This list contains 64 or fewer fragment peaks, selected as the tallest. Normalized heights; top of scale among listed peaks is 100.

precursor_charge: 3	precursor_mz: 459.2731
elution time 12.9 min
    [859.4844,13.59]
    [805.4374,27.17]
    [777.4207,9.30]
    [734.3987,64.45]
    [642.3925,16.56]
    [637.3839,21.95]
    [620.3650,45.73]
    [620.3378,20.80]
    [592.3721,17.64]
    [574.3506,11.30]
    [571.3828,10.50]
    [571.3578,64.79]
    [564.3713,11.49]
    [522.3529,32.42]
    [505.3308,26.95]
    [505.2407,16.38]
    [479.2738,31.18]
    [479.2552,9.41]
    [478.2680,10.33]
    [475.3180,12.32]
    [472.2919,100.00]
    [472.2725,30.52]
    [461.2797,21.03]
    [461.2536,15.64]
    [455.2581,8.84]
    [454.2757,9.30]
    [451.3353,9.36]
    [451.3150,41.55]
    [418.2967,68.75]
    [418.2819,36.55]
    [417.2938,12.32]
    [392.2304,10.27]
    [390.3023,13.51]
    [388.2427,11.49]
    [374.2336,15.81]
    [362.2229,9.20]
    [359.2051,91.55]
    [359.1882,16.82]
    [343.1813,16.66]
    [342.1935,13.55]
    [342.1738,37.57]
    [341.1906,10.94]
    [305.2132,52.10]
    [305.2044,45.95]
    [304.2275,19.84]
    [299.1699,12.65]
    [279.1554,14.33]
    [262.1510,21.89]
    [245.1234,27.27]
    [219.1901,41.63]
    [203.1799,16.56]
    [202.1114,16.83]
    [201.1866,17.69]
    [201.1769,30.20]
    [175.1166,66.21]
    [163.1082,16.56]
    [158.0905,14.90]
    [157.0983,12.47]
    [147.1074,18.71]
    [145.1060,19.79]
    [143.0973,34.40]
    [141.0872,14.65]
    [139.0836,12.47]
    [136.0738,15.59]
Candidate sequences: {"[iTRAQ8plex]-LSDNAVLPSR": "50%", "[iTRAQ8plex]-ISDNAVLPSR": "50%"}
Annotation (first sequence): 158.0905 = y1-NH3, 175.1166 = y1, 245.1234 = y2-NH3, 262.1510 = y2, 305.2132 = whole tag, 341.1906 = y3-H2O, 342.1738 = y3-NH3, 359.2051 = y3, 390.3023 = a1, 418.2967 = b1, 454.2757 = y4-H2O, 455.2581 = y4-NH3, 472.2919 = y4, 505.3308 = b2, 571.3578 = y5, 620.3650 = b3, 642.3925 = y6, 734.3987 = b4, 805.4374 = b5

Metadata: The sample comes from Arachis hypogaea. Conditions of this sample: run type: fraction series; material: shell; extract: high-pH reversed-phase peptide fraction; itraq channels: mixed treatment conditions. Proteolysis: trypsin. MS used: TripleTOF 5600.